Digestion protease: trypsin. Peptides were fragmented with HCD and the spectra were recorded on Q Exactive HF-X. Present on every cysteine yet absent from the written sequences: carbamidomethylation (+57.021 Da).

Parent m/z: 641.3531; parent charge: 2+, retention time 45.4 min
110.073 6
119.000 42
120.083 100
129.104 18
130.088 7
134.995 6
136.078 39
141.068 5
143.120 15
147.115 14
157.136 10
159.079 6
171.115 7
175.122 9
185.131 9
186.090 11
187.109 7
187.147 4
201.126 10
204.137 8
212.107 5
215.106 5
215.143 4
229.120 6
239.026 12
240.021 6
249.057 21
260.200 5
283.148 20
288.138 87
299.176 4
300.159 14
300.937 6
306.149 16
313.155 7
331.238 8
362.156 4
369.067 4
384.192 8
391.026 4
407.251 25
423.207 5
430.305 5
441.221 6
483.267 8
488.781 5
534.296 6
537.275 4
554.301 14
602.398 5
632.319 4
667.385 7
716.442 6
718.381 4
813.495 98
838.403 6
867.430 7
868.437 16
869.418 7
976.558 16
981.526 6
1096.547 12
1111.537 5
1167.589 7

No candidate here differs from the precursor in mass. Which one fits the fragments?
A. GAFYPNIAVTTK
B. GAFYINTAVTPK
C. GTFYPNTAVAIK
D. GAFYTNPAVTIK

Option C: GTFYPNTAVAIK. Matches (b and y ions) = 1 for A, 2 for B, 12 for C and 2 for D.

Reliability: firm, 99%
Peak labels: 120.08 = immonium F | 813.50 = y8 | 288.14 = b3-H2O | 136.08 = immonium Y | 407.25 = y8++ | 129.10 = y1-H2O | 976.56 = y9 | 306.15 = b3 | 143.12 = int AV-CO | 554.30 = int PNTAVA | 147.12 = y1 | 157.14 = int AI-CO | 185.13 = int AI | 384.19 = int PNTA | 331.24 = y3 | 171.12 = int AV | 130.09 = y1-NH3 | 313.16 = int PNT | 159.08 = b2 | 716.44 = y7 | 430.31 = y4 | 260.20 = y2 | 488.78 = y9++ | 602.40 = y6 | 141.07 = b2-H2O | 212.11 = int PN